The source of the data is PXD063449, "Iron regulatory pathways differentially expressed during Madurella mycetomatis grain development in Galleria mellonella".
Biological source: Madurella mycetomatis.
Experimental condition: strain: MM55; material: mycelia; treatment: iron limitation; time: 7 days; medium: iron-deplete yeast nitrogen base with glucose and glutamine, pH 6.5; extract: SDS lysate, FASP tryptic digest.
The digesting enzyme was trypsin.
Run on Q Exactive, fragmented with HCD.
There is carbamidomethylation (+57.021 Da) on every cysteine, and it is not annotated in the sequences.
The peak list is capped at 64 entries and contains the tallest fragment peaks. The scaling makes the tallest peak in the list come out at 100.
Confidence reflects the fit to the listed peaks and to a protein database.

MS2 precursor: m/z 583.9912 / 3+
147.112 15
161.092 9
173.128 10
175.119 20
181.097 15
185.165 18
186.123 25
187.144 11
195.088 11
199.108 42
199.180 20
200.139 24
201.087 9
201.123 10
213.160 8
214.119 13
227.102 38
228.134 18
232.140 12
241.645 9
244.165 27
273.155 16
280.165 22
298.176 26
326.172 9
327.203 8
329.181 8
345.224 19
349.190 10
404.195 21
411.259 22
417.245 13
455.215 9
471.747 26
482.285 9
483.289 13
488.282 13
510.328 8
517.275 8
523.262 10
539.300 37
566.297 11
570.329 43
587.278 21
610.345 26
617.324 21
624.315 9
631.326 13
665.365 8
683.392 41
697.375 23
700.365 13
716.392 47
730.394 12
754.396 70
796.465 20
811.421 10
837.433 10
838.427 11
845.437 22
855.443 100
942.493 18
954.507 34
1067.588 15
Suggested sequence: [+42.0106]-ASGKPTVLVTGSAGHLGR 0.99
Formula: C75H128N24O24
Monoisotopic mass: 1748.9533 Da
Explained intensity: 41%
Bonds covered: 12 of 17
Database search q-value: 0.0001
Protein: UDP-glucose 4-epimerase (MMYC01_206308, A0A175VYQ1)
Species: Madurella mycetomatis
Observed mass: 1748.952 Da
Order not shown by the fragments: A1-S2, G3-V7
What each peak is: 175.119 [y1], 232.140 [y2], 345.224 [y3], 482.285 [y4], 241.645 [y4^2+], 539.300 [y5], 610.345 [y6], 697.375 [y7], 349.190 [y7^2+], 754.396 [y8], 855.443 [y9], 954.507 [y10], 1067.588 [y11], 201.087 [b2], 837.433 [y9-H2O], 566.297 [b6-H2O], 665.365 [b7-H2O], 273.155 [int(SGK)], 280.165 [int(PTV-H2O)], 298.176 [int(PTV)], 327.203 [int(KPT)], 411.259 [int(PTVL)], 510.328 [int(PTVLV)]